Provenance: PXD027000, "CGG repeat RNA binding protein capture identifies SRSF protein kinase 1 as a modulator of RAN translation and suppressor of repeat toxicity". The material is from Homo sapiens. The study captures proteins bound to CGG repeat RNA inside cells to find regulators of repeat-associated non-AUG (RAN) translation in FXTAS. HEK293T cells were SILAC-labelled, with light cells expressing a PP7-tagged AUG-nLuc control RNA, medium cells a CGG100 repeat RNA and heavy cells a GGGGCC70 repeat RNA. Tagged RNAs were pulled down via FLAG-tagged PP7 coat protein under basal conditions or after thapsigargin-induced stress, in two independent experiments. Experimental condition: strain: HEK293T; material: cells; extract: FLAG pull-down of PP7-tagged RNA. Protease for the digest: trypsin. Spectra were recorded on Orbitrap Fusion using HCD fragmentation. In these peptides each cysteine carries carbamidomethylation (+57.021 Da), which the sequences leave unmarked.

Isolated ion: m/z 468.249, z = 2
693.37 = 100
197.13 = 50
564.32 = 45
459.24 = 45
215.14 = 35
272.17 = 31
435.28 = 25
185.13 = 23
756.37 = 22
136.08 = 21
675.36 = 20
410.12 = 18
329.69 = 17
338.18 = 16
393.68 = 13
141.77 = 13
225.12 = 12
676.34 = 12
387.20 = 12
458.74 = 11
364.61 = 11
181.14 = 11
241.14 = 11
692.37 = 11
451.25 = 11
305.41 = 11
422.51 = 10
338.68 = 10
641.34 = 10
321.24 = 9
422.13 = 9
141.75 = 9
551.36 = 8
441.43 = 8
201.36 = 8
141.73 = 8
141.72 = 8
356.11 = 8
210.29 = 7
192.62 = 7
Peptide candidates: {"ELEENK(+8)R(+10)": "secure, 99%"}
Elemental formula: C25[13C]12H64N6[15N]6O15 | Calculated monoisotopic mass: 934.4839 Da | Matched intensity: 48% | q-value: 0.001 | Measured neutral mass: 934.483 Da | Stretches of unproven order: E1-L2
Marked peaks: y1 185.13, a2 215.14, b2-H2O 225.12, y2 321.24, y5-H2O 2+ 338.18, y5-NH3 2+ 338.68, y3 435.28, prec-H2O 2+ 459.24, y4 564.32, y5-H2O 675.36, y5-NH3 676.34, y5 693.37